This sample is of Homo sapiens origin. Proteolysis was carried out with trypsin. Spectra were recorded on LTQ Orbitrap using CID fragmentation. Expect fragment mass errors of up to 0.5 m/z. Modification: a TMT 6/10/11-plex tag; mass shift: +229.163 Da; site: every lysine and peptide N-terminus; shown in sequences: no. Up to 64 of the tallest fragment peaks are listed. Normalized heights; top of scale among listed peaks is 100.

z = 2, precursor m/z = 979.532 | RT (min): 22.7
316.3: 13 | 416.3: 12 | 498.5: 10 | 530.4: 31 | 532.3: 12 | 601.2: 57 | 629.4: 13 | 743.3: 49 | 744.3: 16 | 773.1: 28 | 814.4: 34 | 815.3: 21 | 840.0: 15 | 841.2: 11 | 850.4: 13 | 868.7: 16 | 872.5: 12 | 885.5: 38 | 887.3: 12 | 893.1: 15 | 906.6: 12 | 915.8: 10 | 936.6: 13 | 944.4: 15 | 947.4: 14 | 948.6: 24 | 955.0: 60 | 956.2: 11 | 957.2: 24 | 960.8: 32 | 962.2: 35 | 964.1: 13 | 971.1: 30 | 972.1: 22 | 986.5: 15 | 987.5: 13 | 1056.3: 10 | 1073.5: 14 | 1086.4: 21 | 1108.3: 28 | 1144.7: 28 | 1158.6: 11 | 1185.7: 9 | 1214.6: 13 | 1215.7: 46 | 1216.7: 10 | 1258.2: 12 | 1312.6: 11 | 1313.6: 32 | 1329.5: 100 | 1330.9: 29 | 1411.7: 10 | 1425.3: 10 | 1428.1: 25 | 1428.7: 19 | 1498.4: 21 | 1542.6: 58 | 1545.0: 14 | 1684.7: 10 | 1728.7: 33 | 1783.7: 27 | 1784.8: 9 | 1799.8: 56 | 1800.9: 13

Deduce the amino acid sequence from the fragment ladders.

The precursor ion (m/z 979.532, charge 2+) has a neutral mass of 1957.049 Da.

The y series goes from the C-terminus, and its starting value is water plus a proton (19.018):
y? 773.1: +754.1 = an unresolved gap
y? 872.5: +99.4 = V
y? 986.5: +114.0 = tentatively N, or G + G
y? 1073.5: +87.0 = S
y? 1144.7: +71.2 = A
y? 1215.7: +71.0 = A
y? 1329.5: +113.8 = N
y? 1428.7: +99.2 = V
y? 1542.6: +113.9 = N
From the last y ion up to MH+: 415.5 = perhaps W, or A + D, or E + G, or S + V, after taking off the terminal +229.16 (order unknown)

b ladder (N-terminus first), start = proton (1.007):
b? 416.3: +415.3 = perhaps W, or A + D, or E + G, or S + V, after taking off the terminal +229.16 (order unknown)
b? 530.4: +114.1 = N
b? 629.4: +99.0 = V
b? 743.3: +113.9 = N
b? 814.4: +71.1 = A
b? 885.5: +71.1 = A
b? 1086.4: +200.9 = perhaps N + S (order unknown)
b? 1185.7: +99.3 = V
b? 1313.6: +127.9 = Q
b? 1684.7: +371.1 = an unresolved gap
b? 1783.7: +99.0 = V
End of the b ladder to MH+ - H2O: 156.3 = R

Putting the steps together: [415.3]NVNAAS[114.0]VQ[371.1]VR. This is not a full sequence.

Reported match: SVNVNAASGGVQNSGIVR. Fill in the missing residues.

415.3 = [TMT6plex]-SV (calculated 415.263)
114.0 = GG (calculated 114.043)
371.1 = NSGI (calculated 371.180)
Total: 1957.054 Da calculated, 1957.049 Da from the precursor.

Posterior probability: 99%
Peak labels: b2 = 416.3, b3 = 530.4, b4 = 629.4, b5 = 743.3, b5 isotope = 744.3, y7 = 773.1, b6 = 814.4, b6 isotope = 815.3, y8 = 872.5, b7 = 885.5, a8 = 944.4, y10 = 986.5, y11 = 1073.5, b10 = 1086.4, y12 = 1144.7, b11 = 1185.7, y13 = 1215.7, y13 isotope = 1216.7, y14-NH3 = 1312.6, b12 = 1313.6, y14 = 1329.5, y15-NH3 = 1411.7, y15 = 1428.7, y16 = 1542.6, b16 = 1684.7, b17 = 1783.7, b17 isotope = 1784.8